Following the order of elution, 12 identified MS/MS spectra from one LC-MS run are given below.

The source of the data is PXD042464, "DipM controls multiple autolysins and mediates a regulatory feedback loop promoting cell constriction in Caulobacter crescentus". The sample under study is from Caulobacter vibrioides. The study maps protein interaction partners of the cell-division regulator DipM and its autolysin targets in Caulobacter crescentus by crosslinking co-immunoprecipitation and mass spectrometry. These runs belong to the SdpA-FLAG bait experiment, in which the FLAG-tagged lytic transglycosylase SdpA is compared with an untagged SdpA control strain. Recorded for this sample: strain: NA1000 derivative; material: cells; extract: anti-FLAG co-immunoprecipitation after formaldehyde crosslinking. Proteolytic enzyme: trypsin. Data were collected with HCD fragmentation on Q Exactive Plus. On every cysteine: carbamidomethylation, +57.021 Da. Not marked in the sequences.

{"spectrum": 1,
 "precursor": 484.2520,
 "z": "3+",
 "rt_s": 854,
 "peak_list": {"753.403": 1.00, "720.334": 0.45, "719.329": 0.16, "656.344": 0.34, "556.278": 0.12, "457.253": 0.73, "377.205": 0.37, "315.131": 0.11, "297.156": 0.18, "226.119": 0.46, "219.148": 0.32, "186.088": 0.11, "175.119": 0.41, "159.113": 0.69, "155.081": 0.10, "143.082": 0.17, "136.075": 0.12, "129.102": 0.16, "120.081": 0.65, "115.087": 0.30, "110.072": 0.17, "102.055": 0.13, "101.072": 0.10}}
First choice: AAVAENAAPGAAPGQR, probability 0.90
Fragment matches:
m/z 101.072: Q immonium
m/z 102.055: E immonium
m/z 115.087: a2+
m/z 143.082: b2+
m/z 155.081: int. PG
m/z 175.119: y1+
m/z 186.088: int. NA
m/z 226.119: int. APG
m/z 297.156: int. AAPG
m/z 315.131: int. AEN
m/z 377.205: y8++
m/z 457.253: y4+
m/z 556.278: b6+
m/z 656.344: y7+
m/z 753.403: y8+

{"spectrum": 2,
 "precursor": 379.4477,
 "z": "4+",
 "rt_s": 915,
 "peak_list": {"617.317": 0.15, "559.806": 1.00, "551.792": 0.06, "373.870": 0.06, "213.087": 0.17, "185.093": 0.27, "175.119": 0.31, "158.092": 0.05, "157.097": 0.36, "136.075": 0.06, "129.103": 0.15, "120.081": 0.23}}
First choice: SPPDPVRDNSFKR, probability 0.90
Fragment matches:
m/z 120.081: F immonium
m/z 157.097: a2+
m/z 158.092: y1-NH3+
m/z 175.119: y1+
m/z 185.093: b2+
m/z 213.087: int. PD
m/z 559.806: y9++
m/z 617.317: y10++

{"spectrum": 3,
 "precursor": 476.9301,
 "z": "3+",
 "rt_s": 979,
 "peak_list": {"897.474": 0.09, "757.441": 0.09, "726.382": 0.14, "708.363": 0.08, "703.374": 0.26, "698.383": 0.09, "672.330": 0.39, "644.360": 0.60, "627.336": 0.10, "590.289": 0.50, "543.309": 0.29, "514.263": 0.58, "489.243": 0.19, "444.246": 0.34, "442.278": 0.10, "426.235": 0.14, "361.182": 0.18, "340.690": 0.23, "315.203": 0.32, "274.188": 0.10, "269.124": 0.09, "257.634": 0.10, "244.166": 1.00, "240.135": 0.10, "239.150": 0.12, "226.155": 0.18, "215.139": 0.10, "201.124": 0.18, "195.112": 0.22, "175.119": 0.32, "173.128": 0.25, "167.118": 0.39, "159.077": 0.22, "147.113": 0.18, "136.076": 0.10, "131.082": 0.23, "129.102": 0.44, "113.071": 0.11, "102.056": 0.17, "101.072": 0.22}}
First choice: ASQKQEITVEAPK, probability 0.99
Fragment matches:
m/z 101.072: Q immonium
m/z 102.056: E immonium
m/z 129.102: y1-H2O+
m/z 131.082: a2+
m/z 147.113: y1+
m/z 159.077: b2+
m/z 173.128: int. TV-CO
m/z 201.124: int. TV
m/z 215.139: int. IT
m/z 226.155: y2-H2O+
m/z 244.166: y2+
m/z 269.124: b3-H2O+
m/z 315.203: y3+
m/z 426.235: y4-H2O+
m/z 444.246: y4+
m/z 514.263: int. QKQE
m/z 543.309: y5+
m/z 627.336: y6-NH3+
m/z 644.360: y6+
m/z 672.330: b6+
m/z 757.441: y7+

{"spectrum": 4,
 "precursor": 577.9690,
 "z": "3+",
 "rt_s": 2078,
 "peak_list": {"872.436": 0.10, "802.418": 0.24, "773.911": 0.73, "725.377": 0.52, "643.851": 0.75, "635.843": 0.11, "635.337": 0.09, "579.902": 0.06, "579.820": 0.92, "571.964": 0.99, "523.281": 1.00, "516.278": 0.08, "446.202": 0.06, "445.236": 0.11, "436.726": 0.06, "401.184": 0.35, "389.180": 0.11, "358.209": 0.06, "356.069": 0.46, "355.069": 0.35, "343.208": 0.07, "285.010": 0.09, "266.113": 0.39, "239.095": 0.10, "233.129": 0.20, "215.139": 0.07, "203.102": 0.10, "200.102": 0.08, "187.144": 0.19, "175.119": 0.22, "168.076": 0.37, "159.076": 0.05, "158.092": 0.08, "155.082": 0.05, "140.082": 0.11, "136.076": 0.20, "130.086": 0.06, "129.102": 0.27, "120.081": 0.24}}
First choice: QGPYQLGVFGGREPAR, probability 0.99
Fragment matches:
m/z 120.081: F immonium
m/z 136.076: Y immonium
m/z 155.082: int. GP
m/z 158.092: a2+
m/z 168.076: b2-H2O+
m/z 175.119: y1+
m/z 266.113: b3-NH3+
m/z 343.208: y3+
m/z 389.180: int. PYQ
m/z 436.726: y8-NH3++
m/z 445.236: y8++
m/z 446.202: b4+
m/z 516.278: y14+++
m/z 523.281: y10++
m/z 571.964: parent-H2O+++
m/z 579.820: y11++
m/z 635.337: y12-NH3++
m/z 635.843: y12-NH3++ iso1
m/z 643.851: y12++
m/z 725.377: y13++
m/z 773.911: y14++
m/z 802.418: y15++
m/z 872.436: y8-NH3+

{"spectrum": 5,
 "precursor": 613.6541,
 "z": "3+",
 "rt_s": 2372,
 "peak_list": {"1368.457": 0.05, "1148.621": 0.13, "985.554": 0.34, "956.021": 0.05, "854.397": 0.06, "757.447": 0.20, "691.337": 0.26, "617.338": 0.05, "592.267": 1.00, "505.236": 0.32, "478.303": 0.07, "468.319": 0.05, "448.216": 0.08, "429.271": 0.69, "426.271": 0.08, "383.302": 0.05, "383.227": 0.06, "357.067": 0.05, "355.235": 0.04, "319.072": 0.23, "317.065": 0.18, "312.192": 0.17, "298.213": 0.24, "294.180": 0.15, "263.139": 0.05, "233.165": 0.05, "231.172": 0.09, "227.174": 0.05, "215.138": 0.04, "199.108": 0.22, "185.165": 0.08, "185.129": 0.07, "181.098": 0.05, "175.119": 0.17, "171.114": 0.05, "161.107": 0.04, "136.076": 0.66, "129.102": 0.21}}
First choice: KTLTLAEIDYVSGGSER, probability 0.90
Fragment matches:
m/z 136.076: Y immonium
m/z 175.119: y1+
m/z 185.129: int. LA
m/z 215.138: int. TL
m/z 263.139: int. YV
m/z 426.271: b4-H2O+
m/z 429.271: int. TLTL
m/z 448.216: y4+
m/z 505.236: y5+
m/z 592.267: y6+
m/z 691.337: y7+
m/z 757.447: b7+
m/z 854.397: y8+
m/z 985.554: b9+
m/z 1148.621: b10+

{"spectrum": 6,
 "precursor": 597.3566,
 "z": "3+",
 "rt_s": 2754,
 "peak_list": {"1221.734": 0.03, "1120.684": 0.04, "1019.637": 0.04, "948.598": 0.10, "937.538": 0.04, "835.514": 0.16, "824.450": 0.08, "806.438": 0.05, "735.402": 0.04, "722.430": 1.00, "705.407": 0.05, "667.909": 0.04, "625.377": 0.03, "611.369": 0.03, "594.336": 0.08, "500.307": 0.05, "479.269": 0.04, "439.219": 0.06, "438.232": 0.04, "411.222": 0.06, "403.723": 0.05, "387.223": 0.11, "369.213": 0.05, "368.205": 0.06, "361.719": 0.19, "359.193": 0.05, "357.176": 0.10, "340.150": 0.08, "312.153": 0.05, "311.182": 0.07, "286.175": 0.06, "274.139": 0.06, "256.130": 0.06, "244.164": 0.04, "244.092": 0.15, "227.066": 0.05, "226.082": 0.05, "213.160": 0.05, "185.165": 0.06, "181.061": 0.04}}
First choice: QDIVITTALIPGRPAPK, probability 0.99
Fragment matches:
m/z 185.165: int. IV-CO
m/z 213.160: int. IV
m/z 226.082: b2-H2O+
m/z 227.066: b2-NH3+
m/z 244.092: b2+
m/z 244.164: y2+
m/z 256.130: int. TTA-H2O
m/z 274.139: int. TTA
m/z 286.175: int. TAL
m/z 311.182: int. PGR
m/z 340.150: b3-NH3+
m/z 357.176: b3+
m/z 361.719: y7++
m/z 387.223: int. ITTA
m/z 438.232: b4-H2O+
m/z 439.219: b4-NH3+
m/z 479.269: int. PGRPA
m/z 611.369: y12++
m/z 625.377: y6+
m/z 667.909: y13++
m/z 705.407: y7-NH3+
m/z 722.430: y7+
m/z 824.450: b8-H2O+
m/z 835.514: y8+
m/z 937.538: b9-H2O+
m/z 948.598: y9+
m/z 1019.637: y10+
m/z 1120.684: y11+
m/z 1221.734: y12+

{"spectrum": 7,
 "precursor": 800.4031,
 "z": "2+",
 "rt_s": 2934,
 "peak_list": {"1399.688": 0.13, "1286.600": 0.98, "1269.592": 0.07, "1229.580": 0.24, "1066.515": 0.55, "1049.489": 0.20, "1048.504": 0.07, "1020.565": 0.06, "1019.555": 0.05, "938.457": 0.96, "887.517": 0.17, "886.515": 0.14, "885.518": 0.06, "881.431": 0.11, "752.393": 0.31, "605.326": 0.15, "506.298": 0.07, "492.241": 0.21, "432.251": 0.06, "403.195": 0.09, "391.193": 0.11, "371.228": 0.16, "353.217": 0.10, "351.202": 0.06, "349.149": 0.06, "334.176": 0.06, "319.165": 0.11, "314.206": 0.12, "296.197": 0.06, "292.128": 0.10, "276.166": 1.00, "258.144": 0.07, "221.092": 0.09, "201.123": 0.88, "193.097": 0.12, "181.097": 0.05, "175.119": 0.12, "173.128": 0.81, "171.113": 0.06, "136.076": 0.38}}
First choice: SLIGYQGEFLTDTR, probability 0.99
Fragment matches:
m/z 136.076: Y immonium
m/z 171.113: int. IG
m/z 173.128: a2+
m/z 175.119: y1+
m/z 193.097: int. GY-CO
m/z 201.123: b2+
m/z 221.092: int. GY
m/z 276.166: y2+
m/z 292.128: int. YQ
m/z 296.197: b3-H2O+
m/z 314.206: b3+
m/z 334.176: int. IGY
m/z 349.149: int. GYQ
m/z 353.217: b4-H2O+
m/z 371.228: b4+
m/z 391.193: y3+
m/z 492.241: y4+
m/z 605.326: y5+
m/z 752.393: y6+
m/z 881.431: y7+
m/z 938.457: y8+
m/z 1048.504: y9-H2O+
m/z 1049.489: y9-NH3+
m/z 1066.515: y9+
m/z 1229.580: y10+
m/z 1286.600: y11+
m/z 1399.688: y12+

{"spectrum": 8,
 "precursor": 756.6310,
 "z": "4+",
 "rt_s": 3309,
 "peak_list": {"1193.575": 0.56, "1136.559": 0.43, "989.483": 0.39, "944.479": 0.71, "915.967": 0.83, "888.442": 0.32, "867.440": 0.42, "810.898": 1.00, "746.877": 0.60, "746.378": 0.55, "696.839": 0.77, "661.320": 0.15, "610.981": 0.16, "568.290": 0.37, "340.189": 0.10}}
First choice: TATRIETDTFGPIEVAADRYWGAQAQR, probability 0.90
Fragment matches:
m/z 340.189: int. PIE
m/z 568.290: y9++
m/z 610.981: y16+++
m/z 661.320: y11++
m/z 696.839: y12++
m/z 746.378: y13++
m/z 746.877: y13++ iso1
m/z 810.898: y14++
m/z 867.440: y15++
m/z 888.442: b8+
m/z 915.967: y16++
m/z 944.479: y17++
m/z 989.483: b9+
m/z 1136.559: b10+
m/z 1193.575: b11+

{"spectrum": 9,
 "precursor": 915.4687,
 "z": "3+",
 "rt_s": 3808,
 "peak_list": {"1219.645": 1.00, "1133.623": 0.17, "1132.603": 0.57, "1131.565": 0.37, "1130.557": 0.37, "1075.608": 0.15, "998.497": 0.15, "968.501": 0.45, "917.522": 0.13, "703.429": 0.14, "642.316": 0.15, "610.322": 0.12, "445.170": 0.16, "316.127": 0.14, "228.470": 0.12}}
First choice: DALDPNKTIWEEISGGTDVMIVGKR, probability 0.90
Fragment matches:
m/z 316.127: int. WE
m/z 445.170: int. WEE
m/z 610.322: y12++
m/z 642.316: b11++
m/z 703.429: y6+
m/z 917.522: y8+
m/z 968.501: b9+
m/z 1075.608: y10+
m/z 1132.603: y11+
m/z 1219.645: y12+

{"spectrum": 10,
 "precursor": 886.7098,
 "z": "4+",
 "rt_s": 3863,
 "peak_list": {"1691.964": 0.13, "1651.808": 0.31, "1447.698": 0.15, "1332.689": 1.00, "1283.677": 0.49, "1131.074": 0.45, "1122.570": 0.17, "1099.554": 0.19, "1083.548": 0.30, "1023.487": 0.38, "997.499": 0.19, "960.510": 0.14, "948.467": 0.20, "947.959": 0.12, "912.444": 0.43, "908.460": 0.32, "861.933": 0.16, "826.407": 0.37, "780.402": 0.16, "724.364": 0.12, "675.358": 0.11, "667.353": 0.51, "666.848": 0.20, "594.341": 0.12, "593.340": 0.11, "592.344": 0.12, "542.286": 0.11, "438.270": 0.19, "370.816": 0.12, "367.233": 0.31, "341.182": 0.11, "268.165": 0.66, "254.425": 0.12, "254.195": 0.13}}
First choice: LSPDKTADLTGLAPAVVATAGFDPLVDQGEGYAKR, probability 0.90
Fragment matches:
m/z 268.165: int. PAV
m/z 341.182: int. PDK
m/z 367.233: int. PAVV
m/z 438.270: int. PAVVA
m/z 594.341: y5+
m/z 666.848: y12++
m/z 724.364: y13++
m/z 780.402: y7+
m/z 826.407: y15++
m/z 861.933: y16++
m/z 908.460: y8+
m/z 912.444: y17++
m/z 947.959: y18++
m/z 948.467: y18++ iso1
m/z 997.499: y19++
m/z 1023.487: y9+
m/z 1099.554: b11+
m/z 1122.570: y10+
m/z 1131.074: y22++
m/z 1283.677: b13+
m/z 1332.689: y12+
m/z 1447.698: y13+
m/z 1651.808: y15+

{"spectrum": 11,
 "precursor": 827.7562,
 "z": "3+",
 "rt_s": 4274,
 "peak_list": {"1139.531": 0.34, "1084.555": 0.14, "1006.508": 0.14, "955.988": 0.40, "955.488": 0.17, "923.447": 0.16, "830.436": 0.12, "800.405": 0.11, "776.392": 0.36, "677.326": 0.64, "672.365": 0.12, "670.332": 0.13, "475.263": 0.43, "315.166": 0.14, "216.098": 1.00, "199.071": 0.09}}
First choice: SQVGVTPGLKEFVSEFVSDAATGR, probability 0.90
Fragment matches:
m/z 199.071: b2-NH3+
m/z 216.098: b2+
m/z 315.166: b3+
m/z 475.263: y5+
m/z 677.326: y7+
m/z 776.392: y8+
m/z 955.488: y18++
m/z 1139.531: y11+

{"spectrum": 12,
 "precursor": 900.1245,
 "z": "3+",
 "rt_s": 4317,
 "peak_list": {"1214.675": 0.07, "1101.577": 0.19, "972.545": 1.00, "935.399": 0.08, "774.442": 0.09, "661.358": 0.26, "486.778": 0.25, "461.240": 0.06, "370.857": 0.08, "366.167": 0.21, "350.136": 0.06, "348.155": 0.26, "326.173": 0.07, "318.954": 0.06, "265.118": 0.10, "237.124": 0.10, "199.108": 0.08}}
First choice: TYTLPDLPYAYDALEPTISANTLR, probability 0.90
Fragment matches:
m/z 199.108: int. PT
m/z 237.124: a2+
m/z 265.118: b2+
m/z 326.173: int. LPD
m/z 348.155: b3-H2O+
m/z 350.136: int. AYD
m/z 366.167: b3+
m/z 461.240: b4-H2O+
m/z 486.778: y9++
m/z 661.358: y6+
m/z 774.442: y7+
m/z 972.545: y9+
m/z 1101.577: y10+
m/z 1214.675: y11+